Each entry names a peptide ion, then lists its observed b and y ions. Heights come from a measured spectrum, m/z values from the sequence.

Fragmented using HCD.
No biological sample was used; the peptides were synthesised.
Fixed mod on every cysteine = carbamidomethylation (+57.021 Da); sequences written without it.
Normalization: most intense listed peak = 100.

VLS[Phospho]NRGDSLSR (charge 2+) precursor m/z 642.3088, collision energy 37
(175.119 100) y1
(213.160 46) b2
(262.151 26) y2
(375.235 32) y3
(462.267 17) y4
(634.315 8) y6

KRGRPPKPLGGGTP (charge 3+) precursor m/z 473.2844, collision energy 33
(116.071 100) y1
(217.118 5) y2
(249.667 1) b4++
(285.203 1) b2
(410.767 3) b7++
(498.326 3) b4
(515.835 4) b9++
(544.346 6) b10++
(572.857 11) b11++
(595.379 1) b5
(601.367 37) b12++
(651.891 43) b13++

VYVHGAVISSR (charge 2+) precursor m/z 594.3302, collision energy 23
(175.119 2) y1
(262.151 1) y2
(263.139 33) b2
(349.183 6) y3
(362.207 8) b3
(413.730 100) y8++
(462.267 7) y4
(463.264 75) y9++
(463.758 22) b9++
(499.266 25) b4
(544.796 21) y10++
(556.288 5) b5
(561.336 6) y5
(627.325 5) b6
(632.373 6) y6
(689.394 37) y7
(726.393 3) b7
(826.453 19) y8
(839.477 2) b8
(925.521 7) y9
(926.509 3) b9

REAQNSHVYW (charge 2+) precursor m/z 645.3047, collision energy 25
(205.097 8) y1
(368.160 39) y2
(403.185 8) y6++
(412.194 86) b7++
(461.728 100) b8++
(467.229 2) y3
(543.260 84) b9++
(599.290 3) b5
(604.288 2) y4
(686.322 10) b6
(691.320 1) y5
(823.381 22) b7
(922.449 42) b8
(1085.512 2) b9